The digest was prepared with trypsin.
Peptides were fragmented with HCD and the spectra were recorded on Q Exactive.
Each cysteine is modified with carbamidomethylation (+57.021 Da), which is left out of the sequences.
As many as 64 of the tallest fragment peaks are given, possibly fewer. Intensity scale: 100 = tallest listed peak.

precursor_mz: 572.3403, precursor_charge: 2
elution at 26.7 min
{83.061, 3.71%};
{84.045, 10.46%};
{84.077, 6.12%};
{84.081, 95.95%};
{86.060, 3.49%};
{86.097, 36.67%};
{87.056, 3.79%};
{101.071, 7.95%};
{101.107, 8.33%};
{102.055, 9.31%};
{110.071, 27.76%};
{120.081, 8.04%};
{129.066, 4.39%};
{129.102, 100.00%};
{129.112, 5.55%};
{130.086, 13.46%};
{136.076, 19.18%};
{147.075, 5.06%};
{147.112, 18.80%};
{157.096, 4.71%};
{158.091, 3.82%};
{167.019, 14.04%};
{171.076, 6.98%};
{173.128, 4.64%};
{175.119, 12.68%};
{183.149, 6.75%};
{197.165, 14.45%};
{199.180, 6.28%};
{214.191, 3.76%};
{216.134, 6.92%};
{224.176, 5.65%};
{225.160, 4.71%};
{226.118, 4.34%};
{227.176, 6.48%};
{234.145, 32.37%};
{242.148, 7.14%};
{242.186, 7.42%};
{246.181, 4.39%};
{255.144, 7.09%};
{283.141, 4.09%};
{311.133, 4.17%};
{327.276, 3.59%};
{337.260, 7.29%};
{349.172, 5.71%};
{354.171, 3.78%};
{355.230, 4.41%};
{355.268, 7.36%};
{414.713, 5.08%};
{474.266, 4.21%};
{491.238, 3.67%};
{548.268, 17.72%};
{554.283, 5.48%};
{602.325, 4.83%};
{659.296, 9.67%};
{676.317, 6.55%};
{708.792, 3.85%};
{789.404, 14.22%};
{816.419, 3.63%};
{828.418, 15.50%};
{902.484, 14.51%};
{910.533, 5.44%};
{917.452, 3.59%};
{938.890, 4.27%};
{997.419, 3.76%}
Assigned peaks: 147.112 -> y1; 234.145 -> y2; 349.172 -> y3; 491.238 -> y5; 548.268 -> y6; 676.317 -> y7; 789.404 -> y8; 902.484 -> y9; 242.186 -> b2; 355.268 -> b3; 910.533 -> b9; 129.102 -> y1-18; 130.086 -> y1-17; 216.134 -> y2-18; 659.296 -> y7-17; 224.176 -> b2-18; 225.160 -> b2-17; 337.260 -> b3-18; 101.107 -> a1; 214.191 -> a2; 327.276 -> a3; 355.230 -> int LLQ; 84.045 -> imm(Q-17); 84.081 -> imm(K-17); 86.097 -> imm(L/I); 101.071 -> imm(Q)
Leading candidate: KLLLQGAADSK, probability 0.99
Modified residues: none
Chemical formula: C50H90N14O16
Error: +0.1 ppm
Order not fixed by the main ion series: K1-L2